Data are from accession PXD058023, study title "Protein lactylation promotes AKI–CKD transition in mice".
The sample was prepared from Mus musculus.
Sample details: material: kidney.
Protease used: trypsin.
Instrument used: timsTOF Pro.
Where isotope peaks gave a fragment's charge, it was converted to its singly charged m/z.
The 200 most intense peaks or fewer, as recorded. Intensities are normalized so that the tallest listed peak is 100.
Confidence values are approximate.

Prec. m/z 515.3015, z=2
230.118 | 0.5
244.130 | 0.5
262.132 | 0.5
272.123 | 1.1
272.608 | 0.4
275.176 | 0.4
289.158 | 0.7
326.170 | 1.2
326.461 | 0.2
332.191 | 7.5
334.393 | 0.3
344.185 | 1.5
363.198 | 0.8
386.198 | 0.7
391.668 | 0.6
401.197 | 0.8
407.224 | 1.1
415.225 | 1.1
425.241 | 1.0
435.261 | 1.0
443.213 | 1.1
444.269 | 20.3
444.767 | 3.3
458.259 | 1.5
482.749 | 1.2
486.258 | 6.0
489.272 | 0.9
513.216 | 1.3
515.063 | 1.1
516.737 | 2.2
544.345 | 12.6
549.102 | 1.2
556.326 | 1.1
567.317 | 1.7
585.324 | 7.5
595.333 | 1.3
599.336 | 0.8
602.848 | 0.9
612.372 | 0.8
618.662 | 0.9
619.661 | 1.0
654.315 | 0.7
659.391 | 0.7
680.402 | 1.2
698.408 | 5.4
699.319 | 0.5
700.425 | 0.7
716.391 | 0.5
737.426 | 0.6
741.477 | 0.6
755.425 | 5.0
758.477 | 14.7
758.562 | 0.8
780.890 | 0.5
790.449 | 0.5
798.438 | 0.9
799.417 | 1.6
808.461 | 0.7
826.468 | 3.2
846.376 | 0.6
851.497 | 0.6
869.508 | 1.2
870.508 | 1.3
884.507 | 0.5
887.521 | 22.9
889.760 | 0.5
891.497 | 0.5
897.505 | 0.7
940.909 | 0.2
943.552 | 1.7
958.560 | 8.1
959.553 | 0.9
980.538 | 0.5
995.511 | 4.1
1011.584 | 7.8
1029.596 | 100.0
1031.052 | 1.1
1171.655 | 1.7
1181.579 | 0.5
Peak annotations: y(3) = 275.176; y(4) = 332.191; y(6) = 544.345; y(7) = 758.477; y(8) = 887.521; y(8)^2 = 444.269; y(9) = 958.560; b(3) = 272.123; b(4) = 486.258; b(5) = 585.324; b(6) = 698.408; b(7) = 755.425; b(8) = 826.468; y(8)-H2O = 869.508; y(8)-H2O^2 = 435.261; b(5)-H2O = 567.317; b(6)-H2O = 680.402; b(7)-H2O = 737.426; b(8)-H2O = 808.461; a(3) = 244.130; a(4) = 458.259; precursor = 1029.596; y(8)^2 13C = 444.767; y(8)-H2O 13C = 870.508
Shortlist:
1. AAEK[+86.0368]VIGAGK: 0.90
Elemental formula: C45H80N12O15
Calculated monoisotopic mass: 1028.5866 Da
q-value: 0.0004
Protein's organism: Mus musculus
Measured neutral mass: 1028.588 Da
Specificity: one end was not made by the enzyme
Order not shown by the fragments: G9-K10